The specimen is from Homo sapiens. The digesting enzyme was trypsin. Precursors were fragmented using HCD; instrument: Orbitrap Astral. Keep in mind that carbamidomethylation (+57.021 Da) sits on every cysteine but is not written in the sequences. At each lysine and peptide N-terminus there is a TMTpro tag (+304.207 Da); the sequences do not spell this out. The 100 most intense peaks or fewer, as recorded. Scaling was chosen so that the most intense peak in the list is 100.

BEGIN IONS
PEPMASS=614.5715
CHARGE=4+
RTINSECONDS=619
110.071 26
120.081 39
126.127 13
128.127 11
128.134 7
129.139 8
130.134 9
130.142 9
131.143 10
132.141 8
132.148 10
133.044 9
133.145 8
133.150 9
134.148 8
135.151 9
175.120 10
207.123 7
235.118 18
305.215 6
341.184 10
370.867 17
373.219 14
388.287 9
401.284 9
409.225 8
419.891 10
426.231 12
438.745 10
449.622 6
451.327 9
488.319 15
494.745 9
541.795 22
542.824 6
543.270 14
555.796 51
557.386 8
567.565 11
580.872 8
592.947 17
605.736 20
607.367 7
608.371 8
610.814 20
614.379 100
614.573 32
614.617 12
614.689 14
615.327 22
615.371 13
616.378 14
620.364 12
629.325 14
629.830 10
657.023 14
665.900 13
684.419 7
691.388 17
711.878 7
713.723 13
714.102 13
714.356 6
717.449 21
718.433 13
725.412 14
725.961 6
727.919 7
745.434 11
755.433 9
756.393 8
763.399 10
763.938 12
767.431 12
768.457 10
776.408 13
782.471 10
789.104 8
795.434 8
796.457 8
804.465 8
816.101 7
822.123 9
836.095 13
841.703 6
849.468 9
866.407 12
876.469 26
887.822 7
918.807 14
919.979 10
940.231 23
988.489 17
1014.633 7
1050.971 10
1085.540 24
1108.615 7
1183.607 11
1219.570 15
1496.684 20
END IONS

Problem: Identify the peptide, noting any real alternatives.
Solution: GVFHMPHFIPPDCQSLLR (confident, 99%)

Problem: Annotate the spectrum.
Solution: imm H at 110.07; imm F at 120.08; tag reporter at 126.13; tag reporter at 128.13; tag reporter at 128.13; tag reporter at 129.14; tag reporter at 130.13; tag reporter at 130.14; tag reporter at 131.14; tag reporter at 132.14; tag reporter at 132.15; imm C(cam) at 133.04; tag reporter at 133.15; tag reporter at 133.15; tag reporter at 134.15; tag reporter at 135.15; y1 at 175.12; intact tag at 305.22; b7 3+ at 370.87; b4 2+ at 373.22; y3 at 401.28; b8 3+ at 419.89; b5 2+ at 438.75; y4 at 488.32; y8 2+ at 494.75; y9 2+ at 543.27; b7 2+ at 555.80; b3 at 608.37; prec 4+ at 614.57; y5 at 616.38; b8 2+ at 629.33; b8 2+ M+1 at 629.83; b4 at 745.43; y6 at 776.41; b5 at 876.47; y8 at 988.49; y9 at 1085.54

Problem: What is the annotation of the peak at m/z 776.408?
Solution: m/z 776.408 is assigned as y6, that is, the last 6 residues (CQSLLR), charge 1+.

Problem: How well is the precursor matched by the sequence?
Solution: The calculated m/z comes out at 614.5729, for an error of -2.3 ppm.

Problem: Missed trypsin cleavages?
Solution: The peptide contains none.

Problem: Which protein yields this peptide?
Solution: Serine/threonine-protein kinase BRSK1 (BRSK1, Q8TDC3), residues 246 to 263; it is shared, with other genes numbering 1.